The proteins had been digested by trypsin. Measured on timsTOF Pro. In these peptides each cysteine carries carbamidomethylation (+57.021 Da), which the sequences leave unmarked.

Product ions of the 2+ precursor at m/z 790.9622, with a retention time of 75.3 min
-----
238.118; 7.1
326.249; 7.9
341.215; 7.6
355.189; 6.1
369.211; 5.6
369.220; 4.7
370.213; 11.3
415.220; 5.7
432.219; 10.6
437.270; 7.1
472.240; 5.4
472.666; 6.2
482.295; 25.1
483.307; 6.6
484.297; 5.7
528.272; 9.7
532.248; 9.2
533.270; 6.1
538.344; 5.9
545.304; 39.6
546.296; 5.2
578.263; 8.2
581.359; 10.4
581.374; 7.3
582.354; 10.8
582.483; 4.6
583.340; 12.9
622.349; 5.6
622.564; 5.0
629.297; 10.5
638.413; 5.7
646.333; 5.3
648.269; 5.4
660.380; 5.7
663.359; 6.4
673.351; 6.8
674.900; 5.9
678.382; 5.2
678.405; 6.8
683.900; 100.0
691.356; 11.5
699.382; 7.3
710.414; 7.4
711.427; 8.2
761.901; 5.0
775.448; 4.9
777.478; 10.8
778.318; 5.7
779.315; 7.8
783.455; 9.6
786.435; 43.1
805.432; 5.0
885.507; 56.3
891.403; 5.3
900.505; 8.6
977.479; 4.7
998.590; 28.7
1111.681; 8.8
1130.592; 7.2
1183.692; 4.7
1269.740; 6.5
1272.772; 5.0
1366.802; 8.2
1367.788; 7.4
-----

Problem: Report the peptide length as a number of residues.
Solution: 14 amino acid residues.

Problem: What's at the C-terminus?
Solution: Arginine (R).

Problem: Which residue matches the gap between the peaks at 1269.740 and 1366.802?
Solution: With a residue mass of 97.053, proline (P) matches the gap of 97.062.

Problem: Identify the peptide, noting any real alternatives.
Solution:
* TIPSALLVQLIQER - very strong, 99%

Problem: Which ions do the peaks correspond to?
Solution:
341.215 internal LVQ
369.211 internal IPSA
432.219 y3
482.295 internal PSALL
528.272 y4-17
545.304 y4
581.359 internal PSALLV
583.340 b6
674.900 y12-18(2+)
678.405 b7-18
683.900 y12(2+)
777.478 b8-18
786.435 y6
885.507 y7
998.590 y8
1111.681 y9
1269.740 y11
1366.802 y12
Probable second peptide in the scan: SIVDYILMDPMER (2+), giving y4 532.248, b6 691.356, y6 778.318, y7 891.403